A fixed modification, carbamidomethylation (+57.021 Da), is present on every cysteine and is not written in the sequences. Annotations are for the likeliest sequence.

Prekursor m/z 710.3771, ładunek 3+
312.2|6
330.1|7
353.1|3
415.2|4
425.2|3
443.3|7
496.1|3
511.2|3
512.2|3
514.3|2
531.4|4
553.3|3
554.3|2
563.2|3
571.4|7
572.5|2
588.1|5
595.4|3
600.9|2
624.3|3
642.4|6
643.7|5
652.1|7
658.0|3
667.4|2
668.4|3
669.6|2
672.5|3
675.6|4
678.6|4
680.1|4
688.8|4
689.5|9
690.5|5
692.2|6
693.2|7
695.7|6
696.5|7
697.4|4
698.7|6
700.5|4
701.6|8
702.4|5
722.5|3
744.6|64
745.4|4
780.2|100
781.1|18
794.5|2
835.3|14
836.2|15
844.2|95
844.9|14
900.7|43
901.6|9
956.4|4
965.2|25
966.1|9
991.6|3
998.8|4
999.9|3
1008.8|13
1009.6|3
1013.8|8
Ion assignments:
531.4,y10++
652.1,y12++ +QI
744.6,y14++ +AN
780.2,y15++ +A
844.2,y16++ +Q
900.7,y17++ +L
965.2,y18++ +E
1008.8,y19++ +S
330.1,b3+ +LSE
443.3,b4+ +L
571.4,b5+ +Q
642.4,b6+ +A
835.3,y16-H2O++ or y16-NH3++
572.5,b5+ iso1
Proposed sequence: LSELQAANQIAATNAAQMRK - 99%
Modifications: none; Molecular formula: C88H153N29O30S; Matched intensity: 62%; Bonds covered: 8 of 19; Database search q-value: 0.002; Protein match: Phage shock protein A homolog (ydjF, P54617); Protein positions: 101-120; Species: Bacillus subtilis; Measured neutral mass: 2128.109 Da; Stretches of unproven order: A7-N8, Q9-I10, A11-K20

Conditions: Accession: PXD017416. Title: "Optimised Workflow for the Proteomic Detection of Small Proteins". Biological source: Bacillus subtilis subsp. subtilis str. 168. The sample: strain: 168 trp+; material: cells; extract: Lys-C digest; method: LTQ Orbitrap Elite, CID. Fragmentation was carried out by CID. Fragment tolerance: 0.5 m/z.